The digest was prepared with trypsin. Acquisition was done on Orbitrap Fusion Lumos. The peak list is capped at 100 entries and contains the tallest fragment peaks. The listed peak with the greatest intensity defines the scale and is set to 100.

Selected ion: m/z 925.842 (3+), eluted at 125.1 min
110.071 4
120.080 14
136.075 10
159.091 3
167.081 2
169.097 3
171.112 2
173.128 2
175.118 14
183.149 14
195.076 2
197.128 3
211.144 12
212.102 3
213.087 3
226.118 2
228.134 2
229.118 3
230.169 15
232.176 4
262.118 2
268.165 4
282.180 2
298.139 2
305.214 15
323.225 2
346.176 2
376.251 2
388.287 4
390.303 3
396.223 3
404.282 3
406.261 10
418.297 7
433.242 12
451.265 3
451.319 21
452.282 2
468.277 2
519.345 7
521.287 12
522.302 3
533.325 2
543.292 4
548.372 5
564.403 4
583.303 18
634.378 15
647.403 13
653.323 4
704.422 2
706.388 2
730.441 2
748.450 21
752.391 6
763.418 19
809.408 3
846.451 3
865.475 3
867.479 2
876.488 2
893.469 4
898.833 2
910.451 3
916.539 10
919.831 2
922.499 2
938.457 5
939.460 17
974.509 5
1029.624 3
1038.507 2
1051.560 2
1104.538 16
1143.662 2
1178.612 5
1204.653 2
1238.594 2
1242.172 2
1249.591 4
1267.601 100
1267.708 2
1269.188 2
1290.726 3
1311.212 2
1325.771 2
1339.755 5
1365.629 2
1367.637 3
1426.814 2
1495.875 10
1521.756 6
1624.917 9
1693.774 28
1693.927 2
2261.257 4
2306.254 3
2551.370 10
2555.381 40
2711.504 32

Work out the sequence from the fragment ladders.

Charge 3+ and m/z 925.842 put the neutral mass of the precursor at 2774.504 Da.

y-ion ladder, read starting at the C-terminus, from H2O plus a proton (19.018):
y1 175.118: +156.100 = R
y3 451.265: +276.147 = possibly L/I + Y (order not shown)
y4 522.302: +71.037 = A
y(n) 893.469: +371.167 = a gap (residues unknown)
y(n) 1325.771: +432.302 = K(+304.21)
y(n) 1495.875: +170.104 = possibly A + V, or G + L/I (order not shown)
y(n) 1624.917: +129.042 = E
The whole peptide (MH+) lies 1150.59 above the last y ion, matching a gap (residues unknown)

Stepping through the b ions from the N-terminus, beginning from a proton (1.007):
b1 406.261: +405.254 = T with the terminal +304.21
b2 521.287: +115.026 = D
b3 634.378: +113.091 = L/I
b4 763.418: +129.040 = E
b5 910.451: +147.033 = M(+15.99)
b6 1038.507: +128.056 = Q

From b 1038.507, y 1624.917 and the neutral mass: 113.09 = L/I

That gives [TMTpro]-TDLEM[Oxidation]QLE<gap 170.104>K[TMTpro]<gap 371.167>A<gap 276.147>R; these steps do not settle the rest. Leu and Ile weigh the same, so both are written L.

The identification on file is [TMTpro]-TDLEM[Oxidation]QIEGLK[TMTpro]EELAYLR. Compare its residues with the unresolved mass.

170.104: GL, 170.106 by calculation
371.167: EEL, 371.169 by calculation
276.147: YL, 276.147 by calculation
The peptide's calculated mass is 2774.502 Da.

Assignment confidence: very high
Marked peaks: 136.075: imm Y, 175.118: y1, 305.214: tag ion, 406.261: b1, 451.265: y3, 521.287: b2, 522.302: y4, 634.378: b3, 763.418: b4, 846.451: b5-CH4SO, 893.469: y7, 910.451: b5, 919.831: precursor-H2O 3+, 974.509: b6-CH4SO, 1038.507: b6, 1325.771: y8, 1495.875: y10, 1624.917: y11, 2261.257: b15-CH4SO, 2306.254: y17-CH4SO